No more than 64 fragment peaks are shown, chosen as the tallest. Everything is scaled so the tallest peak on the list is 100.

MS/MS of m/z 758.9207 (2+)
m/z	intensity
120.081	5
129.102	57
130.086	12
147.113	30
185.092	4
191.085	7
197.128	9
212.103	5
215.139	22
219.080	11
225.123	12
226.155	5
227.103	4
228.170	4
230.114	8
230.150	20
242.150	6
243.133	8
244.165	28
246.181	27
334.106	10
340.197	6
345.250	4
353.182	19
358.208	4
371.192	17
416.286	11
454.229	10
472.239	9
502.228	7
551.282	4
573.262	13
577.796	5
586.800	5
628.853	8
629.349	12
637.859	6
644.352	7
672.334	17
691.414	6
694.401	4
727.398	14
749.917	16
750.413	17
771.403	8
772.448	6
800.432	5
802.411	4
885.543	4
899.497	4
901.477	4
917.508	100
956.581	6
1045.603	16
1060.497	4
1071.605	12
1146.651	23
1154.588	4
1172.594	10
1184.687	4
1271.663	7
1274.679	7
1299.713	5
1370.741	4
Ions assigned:
147.113 y1 +K
246.181 y2 +V
345.250 y3 +V
416.286 y4 +A
691.414 y6 +FQ
917.508 y8 +PE
1045.603 y9 +K
1146.651 y10 +T
637.859 y11²⁺ +Q
694.401 y12²⁺ +L
243.133 b2 +EL
371.192 b3 +Q
472.239 b4 +T
551.282 b9²⁺
1172.594 b10 +A
586.800 b10²⁺
1271.663 b11 +V
1370.741 b12 +V
129.102 y1-H2O
130.086 y1-NH3
228.170 y2-H2O
899.497 y8-H2O
628.853 y11-H2O²⁺
629.349 y11-NH3²⁺
225.123 b2-H2O
353.182 b3-H2O
454.229 b4-H2O
1154.588 b10-H2O
577.796 b10-H2O²⁺
215.139 a2
749.917 parent-H2O²⁺
750.413 parent-NH3²⁺
212.103 internal-QT-H2O
226.155 internal-KP
227.103 internal-PE
230.114 internal-QT
230.150 internal-TK
242.150 internal-LQ
340.197 internal-QTK-H2O
358.208 internal-QTK
502.228 internal-PEFQ
573.262 internal-PEFQA
672.334 internal-PEFQAV
120.081 immonium F
Match: ELQTKPEFQAVVK
Est. probability: 99%
Molecular formula: C69H113N17O21
Calculated mass: 1515.8297 Da
Mass error: -1.9 ppm
Bond coverage: 10 of 12
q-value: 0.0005
Species: Dicentrarchus labrax
Termini: one end was not made by the enzyme
Residues the ladder does not order: P6-E7, F8-Q9

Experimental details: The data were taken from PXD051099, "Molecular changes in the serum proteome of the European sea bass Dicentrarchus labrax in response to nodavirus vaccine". The sample was sourced from Dicentrarchus labrax. Experimental condition: material: blood serum. The protein sample was treated with trypsin for digestion. The mass spectrometer was Orbitrap Exploris 480.